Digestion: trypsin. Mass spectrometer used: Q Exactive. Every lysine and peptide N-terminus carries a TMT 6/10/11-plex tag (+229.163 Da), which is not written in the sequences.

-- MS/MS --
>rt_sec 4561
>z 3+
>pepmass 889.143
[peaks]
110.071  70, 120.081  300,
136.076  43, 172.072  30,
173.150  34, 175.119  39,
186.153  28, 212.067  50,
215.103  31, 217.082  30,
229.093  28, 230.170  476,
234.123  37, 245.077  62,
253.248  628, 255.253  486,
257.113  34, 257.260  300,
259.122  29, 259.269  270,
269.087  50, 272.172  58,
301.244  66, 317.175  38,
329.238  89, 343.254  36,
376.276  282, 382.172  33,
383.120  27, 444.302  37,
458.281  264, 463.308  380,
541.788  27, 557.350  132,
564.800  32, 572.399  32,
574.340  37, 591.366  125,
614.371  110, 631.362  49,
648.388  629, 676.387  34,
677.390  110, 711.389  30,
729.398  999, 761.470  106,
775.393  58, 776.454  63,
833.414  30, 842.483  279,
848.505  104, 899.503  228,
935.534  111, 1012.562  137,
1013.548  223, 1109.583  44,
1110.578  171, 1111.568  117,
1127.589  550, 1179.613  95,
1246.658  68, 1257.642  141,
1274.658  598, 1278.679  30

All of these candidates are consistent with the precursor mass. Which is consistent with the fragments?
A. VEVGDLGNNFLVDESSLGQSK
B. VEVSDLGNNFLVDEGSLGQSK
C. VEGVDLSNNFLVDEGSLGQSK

A, i.e. VEVGDLGNNFLVDESSLGQSK. b and y ions matched to peaks: 19 for A, 9 for B and 11 for C.

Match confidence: 0.99
Fragment annotation: [(120.081, "F immonium"), (172.072, "int GN"), (215.103, "int VD"), (217.082, "int ES"), (229.093, "int NN"), (230.170, "cleaved tag"), (245.077, "int DE"), (301.244, "a1"), (329.238, "b1"), (376.276, "y1"), (458.281, "b2"), (463.308, "y2"), (557.350, "b3"), (574.340, "y3-NH3"), (591.366, "y3"), (614.371, "b4"), (631.362, "y4-NH3"), (648.388, "y4"), (711.389, "b5-H2O"), (729.398, "b5"), (761.470, "y5"), (842.483, "b6"), (848.505, "y6"), (899.503, "b7"), (935.534, "y7"), (1013.548, "b8"), (1109.583, "b9-H2O"), (1127.589, "b9"), (1179.613, "y9"), (1246.658, "a10"), (1257.642, "b10-NH3"), (1274.658, "b10"), (1278.679, "y10")]